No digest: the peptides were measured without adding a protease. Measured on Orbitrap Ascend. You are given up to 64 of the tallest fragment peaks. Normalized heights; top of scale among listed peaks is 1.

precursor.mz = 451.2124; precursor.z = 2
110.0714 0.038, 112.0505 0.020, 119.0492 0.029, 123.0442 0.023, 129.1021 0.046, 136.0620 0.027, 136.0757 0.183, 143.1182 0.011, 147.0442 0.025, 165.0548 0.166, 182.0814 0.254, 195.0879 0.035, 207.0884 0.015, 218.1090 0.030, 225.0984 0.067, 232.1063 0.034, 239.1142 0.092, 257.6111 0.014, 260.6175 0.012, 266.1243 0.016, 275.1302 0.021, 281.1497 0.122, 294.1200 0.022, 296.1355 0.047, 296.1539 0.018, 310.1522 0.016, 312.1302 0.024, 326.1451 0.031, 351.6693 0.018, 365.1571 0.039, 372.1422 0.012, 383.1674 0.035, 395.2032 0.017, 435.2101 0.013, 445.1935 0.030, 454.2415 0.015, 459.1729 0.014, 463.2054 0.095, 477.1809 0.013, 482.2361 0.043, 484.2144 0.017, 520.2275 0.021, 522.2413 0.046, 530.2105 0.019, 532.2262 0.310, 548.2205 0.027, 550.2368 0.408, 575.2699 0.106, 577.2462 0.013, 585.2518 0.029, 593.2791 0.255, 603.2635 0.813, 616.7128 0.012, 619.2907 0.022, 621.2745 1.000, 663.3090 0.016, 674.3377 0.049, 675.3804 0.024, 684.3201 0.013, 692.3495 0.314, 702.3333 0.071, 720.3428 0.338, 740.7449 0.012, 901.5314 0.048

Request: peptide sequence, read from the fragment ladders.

The precursor ion at m/z 451.2124 carries charge 2+, so its neutral mass is 900.410 Da.

We read the y series from the C-terminus, starting from water plus a proton (19.018):
y1 182.0814: +163.0636 = Y
y2 281.1497: +99.0683 = V
y ion 663.3090: +382.1593 = a gap (residues unknown)
Last y -> MH+ (whole peptide): 238.11 = tentatively H + T, order unknown

Starting from a proton (1.007), the b series reads from the N-terminus:
b2 239.1142: +238.1069 = tentatively H + T, order unknown
b3 326.1451: +87.0309 = S
b4 463.2054: +137.0603 = H
b5 550.2368: +87.0314 = S
b6 621.2745: +71.0377 = A
b7 720.3428: +99.0683 = V
What remains between the final b ion and the whole peptide (MH+, less water)? 163.06 = Y

That gives [238.1069]SHSAVY; these steps do not settle the rest.

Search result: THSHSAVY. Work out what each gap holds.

TH weighs 238.107, for the gap of 238.1069.
Peptide mass: 900.409 Da (calculated).

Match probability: 99%
Peak assignments: 110.0714 = immonium H, 136.0757 = immonium Y, 182.0814 = y1, 207.0884 = int. HS-H2O, 225.0984 = int. HS, 232.1063 = b4²⁺, 239.1142 = b2, 281.1497 = y2, 294.1200 = int. SHS-H2O, 296.1355 = int. HSA, 312.1302 = int. SHS, 326.1451 = b3, 351.6693 = b7-H2O²⁺, 383.1674 = int. SHSA, 395.2032 = int. HSAV, 435.2101 = a4, 445.1935 = b4-H2O, 463.2054 = b4, 522.2413 = a5, 532.2262 = b5-H2O, 550.2368 = b5, 593.2791 = a6, 603.2635 = b6-H2O, 621.2745 = b6, 663.3090 = y6, 692.3495 = a7, 702.3333 = b7-H2O, 720.3428 = b7